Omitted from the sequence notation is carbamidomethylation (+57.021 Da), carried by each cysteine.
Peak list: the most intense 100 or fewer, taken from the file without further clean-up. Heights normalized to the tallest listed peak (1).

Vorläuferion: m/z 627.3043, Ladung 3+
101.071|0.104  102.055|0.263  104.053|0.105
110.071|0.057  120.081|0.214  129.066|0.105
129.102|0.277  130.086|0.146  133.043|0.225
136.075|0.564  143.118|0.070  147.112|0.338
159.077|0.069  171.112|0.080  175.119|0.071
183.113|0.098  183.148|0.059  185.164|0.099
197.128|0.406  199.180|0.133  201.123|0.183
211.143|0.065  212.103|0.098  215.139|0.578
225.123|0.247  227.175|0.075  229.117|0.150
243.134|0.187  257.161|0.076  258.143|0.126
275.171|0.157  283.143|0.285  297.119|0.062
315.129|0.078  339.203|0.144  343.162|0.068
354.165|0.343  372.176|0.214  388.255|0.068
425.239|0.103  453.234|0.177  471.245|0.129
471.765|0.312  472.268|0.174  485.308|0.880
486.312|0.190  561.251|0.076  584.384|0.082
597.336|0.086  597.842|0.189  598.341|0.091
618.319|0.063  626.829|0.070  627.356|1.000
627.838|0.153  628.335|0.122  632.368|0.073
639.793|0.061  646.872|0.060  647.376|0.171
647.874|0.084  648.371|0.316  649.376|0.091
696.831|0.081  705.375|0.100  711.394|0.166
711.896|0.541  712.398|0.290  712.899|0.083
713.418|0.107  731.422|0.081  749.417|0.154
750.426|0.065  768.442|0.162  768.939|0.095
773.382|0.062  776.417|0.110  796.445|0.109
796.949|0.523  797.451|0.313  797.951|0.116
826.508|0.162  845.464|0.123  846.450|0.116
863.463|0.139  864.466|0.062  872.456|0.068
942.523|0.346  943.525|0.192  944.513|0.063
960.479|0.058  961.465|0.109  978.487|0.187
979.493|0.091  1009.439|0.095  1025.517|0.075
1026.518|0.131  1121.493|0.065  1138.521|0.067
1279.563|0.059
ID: EIEVLGTCDNTYPLQK
Confidence: 90%
Mods: only the fixed ones | Molecular formula: C81H130N20O29S | Calculated mass: 1878.9033 Da | Bonds covered: 12 of 15 | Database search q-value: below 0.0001 | Neutral mass: 1878.891 Da | Residues the ladder does not order: E1-I2, L5-T7
Identified fragments: 147.112 (y1), 275.171 (y2), 388.255 (y3), 485.308 (y4), 648.371 (y5), 749.417 (y6), 863.463 (y7), 978.487 (y8), 1138.521 (y9), 243.134 (b2), 372.176 (b3), 471.245 (b4), 129.102 (y1-H2O), 130.086 (y1-NH3), 257.161 (y2-H2O), 258.143 (y2-NH3), 960.479 (y8-H2O), 961.465 (y8-NH3), 1121.493 (y9-NH3), 561.251 (y9-NH3++), 1279.563 (y11-NH3), 639.793 (y11-H2O++), 696.831 (y12-NH3++), 225.123 (b2-H2O), 354.165 (b3-H2O), 453.234 (b4-H2O), 102.055 (a1), 215.139 (a2), 143.118 (int LG-CO), 159.077 (int GT), 171.112 (int LG), 183.148 (int PL-CO), 201.123 (int EV-CO), 211.143 (int PL), 229.117 (int EV), 339.203 (int PLQ), 101.071 (Imm-Q), 133.043 (Imm-C(cam)), 136.075 (Imm-Y), 486.312 (y4 iso1), 649.376 (y5 iso1), 750.426 (y6 iso1), 864.466 (y7 iso1), 979.493 (y8 iso1)

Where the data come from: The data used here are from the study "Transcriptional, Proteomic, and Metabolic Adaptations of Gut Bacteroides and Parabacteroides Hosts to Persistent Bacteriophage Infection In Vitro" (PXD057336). The proteins were cleaved with trypsin. Acquired on Orbitrap Exploris 480 with HCD.